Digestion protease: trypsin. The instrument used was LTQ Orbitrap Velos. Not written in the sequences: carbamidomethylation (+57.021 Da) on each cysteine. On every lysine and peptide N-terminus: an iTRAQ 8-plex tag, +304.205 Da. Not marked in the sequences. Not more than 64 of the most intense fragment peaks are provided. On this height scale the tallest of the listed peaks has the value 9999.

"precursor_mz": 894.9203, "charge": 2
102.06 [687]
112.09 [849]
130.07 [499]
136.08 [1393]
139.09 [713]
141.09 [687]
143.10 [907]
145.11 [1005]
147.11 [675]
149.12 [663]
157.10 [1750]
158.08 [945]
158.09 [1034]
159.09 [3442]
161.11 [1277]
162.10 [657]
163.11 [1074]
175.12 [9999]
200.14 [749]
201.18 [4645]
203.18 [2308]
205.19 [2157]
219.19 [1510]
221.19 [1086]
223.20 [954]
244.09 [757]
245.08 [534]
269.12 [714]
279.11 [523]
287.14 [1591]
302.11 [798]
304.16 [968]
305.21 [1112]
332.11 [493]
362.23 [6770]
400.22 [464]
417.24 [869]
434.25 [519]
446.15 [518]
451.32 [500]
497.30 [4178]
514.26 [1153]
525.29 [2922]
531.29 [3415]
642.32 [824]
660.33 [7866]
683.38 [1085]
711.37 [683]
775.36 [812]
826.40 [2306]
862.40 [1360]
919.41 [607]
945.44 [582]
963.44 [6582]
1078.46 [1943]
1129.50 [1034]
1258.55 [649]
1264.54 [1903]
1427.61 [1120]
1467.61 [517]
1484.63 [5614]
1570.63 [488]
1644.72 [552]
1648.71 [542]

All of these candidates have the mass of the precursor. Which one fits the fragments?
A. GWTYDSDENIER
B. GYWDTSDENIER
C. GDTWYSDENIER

B - GYWDTSDENIER. Matched b and y ion counts: 11 for A, 17 for B and 11 for C.

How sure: confident
Marked peaks: 175.12 y(1) | 660.33 y(5) | 362.23 b(1) | 963.44 y(8) | 497.30 a(2) | 159.09 immonium W | 531.29 y(4) | 525.29 b(2) | 826.40 b(4) | 1078.46 y(9) | 1264.54 y(10) | 287.14 y(2)-NH3 | 136.08 immonium Y | 862.40 y(7) | 514.26 y(4)-NH3 | 1427.61 y(11) | 305.21 whole tag | 683.38 a(3) | 158.09 y(1)-NH3 | 1129.50 b(7) | 304.16 y(2) | 417.24 y(3) | 112.09 immonium R-NH3 | 642.32 y(5)-H2O | 775.36 y(6) | 302.11 int. WD | 244.09 int. EN | 102.06 immonium E | 711.37 b(3) | 1258.55 b(8) | 945.44 y(8)-H2O | 446.15 int. SDEN | 332.11 int. SDE | 400.22 y(3)-NH3